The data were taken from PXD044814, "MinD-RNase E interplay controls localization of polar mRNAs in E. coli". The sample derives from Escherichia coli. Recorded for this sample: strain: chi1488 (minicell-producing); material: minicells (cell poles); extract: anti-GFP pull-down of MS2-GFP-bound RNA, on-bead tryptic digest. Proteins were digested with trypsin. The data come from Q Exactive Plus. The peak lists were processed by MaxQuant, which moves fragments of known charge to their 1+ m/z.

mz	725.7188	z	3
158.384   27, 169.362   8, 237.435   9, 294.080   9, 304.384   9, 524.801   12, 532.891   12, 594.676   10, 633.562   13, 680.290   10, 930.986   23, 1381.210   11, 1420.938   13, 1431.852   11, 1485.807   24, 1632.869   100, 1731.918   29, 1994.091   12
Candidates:
1) ATAAEVFGLPLETVTSEQRR	uncertain, 60%
What each peak is: 1485.807 is y13, 1632.869 is y14 +F, 1731.918 is y15 +V, 930.986 is y16^2 +E